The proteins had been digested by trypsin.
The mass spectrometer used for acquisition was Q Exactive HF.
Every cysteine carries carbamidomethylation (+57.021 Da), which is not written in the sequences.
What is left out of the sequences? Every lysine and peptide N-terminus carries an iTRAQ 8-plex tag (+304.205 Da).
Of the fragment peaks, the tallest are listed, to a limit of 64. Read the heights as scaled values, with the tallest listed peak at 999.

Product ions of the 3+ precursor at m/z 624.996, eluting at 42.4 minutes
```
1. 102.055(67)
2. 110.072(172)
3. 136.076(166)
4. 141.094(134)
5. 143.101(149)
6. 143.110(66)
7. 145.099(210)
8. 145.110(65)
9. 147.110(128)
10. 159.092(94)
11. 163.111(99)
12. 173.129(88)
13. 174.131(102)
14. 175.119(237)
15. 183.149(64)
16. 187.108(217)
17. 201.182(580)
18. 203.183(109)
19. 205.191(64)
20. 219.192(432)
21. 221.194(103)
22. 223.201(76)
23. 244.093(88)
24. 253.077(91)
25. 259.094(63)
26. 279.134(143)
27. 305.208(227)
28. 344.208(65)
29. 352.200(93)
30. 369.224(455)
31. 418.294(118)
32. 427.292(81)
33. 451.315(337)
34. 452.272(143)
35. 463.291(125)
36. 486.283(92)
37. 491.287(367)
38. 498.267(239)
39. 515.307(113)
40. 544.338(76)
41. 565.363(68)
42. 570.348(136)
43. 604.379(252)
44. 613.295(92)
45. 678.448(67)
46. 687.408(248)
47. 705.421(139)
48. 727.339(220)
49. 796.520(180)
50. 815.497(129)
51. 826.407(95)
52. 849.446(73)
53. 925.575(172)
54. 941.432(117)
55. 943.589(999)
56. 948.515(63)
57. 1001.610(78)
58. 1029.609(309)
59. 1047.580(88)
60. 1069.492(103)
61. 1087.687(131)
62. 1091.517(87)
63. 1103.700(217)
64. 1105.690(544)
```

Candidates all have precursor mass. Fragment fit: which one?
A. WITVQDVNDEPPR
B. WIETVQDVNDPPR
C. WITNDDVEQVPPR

The answer is WITVQDVNDEPPR, option A.

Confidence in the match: firm, 99%
Fragment annotation:
- 369.224: y3
- 491.287: b1
- 604.379: b2
- 687.408: b3-H2O
- 498.267: y4
- 175.119: y1
- 727.339: y6
- 705.421: b3
- 941.432: y8
- 1069.492: y9
- 826.407: y7
- 159.092: immonium W
- 352.200: y3-NH3
- 613.295: y5
- 1047.580: b6
- 102.055: immonium E